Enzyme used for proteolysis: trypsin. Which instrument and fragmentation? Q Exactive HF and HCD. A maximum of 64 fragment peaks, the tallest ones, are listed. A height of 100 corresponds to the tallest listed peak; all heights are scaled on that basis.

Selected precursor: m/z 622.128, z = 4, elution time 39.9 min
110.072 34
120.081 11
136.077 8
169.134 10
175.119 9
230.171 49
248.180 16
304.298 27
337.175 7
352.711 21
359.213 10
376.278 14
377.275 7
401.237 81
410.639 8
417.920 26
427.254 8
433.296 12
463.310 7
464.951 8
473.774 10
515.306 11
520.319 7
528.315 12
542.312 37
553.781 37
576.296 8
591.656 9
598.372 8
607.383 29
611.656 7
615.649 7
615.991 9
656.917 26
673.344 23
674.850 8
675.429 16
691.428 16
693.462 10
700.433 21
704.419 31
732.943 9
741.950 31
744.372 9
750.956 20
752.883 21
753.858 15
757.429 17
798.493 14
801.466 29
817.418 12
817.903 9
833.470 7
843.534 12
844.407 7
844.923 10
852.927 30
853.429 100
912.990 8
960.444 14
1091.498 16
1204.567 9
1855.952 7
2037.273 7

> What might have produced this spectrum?
[TMT6plex]-VK[TMT6plex]LESPTVSTLAPPSSGK[TMT6plex]
Conf.: almost certain

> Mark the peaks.
ion	m/z
tag ion	230.171
y5 2+	352.711
y1	376.278
y6 2+	401.237
y2	433.296
b7-H2O 2+	598.372
b7 2+	607.383
b8 2+	656.917
b9-H2O 2+	691.428
b9 2+	700.433
y5	704.419
b10-H2O 2+	741.950
b10 2+	750.956
b11-H2O 2+	798.493
y6	801.466

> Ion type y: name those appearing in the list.
y1, y2, y5 and y6.

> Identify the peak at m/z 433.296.
The identity of the m/z 433.296 peak is y2: the last 2 residues (GK), charge 1+.

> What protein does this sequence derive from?
Pyrroline-5-carboxylate reductase 2 (Pycr2, Q6AY23), residues 290 to 307.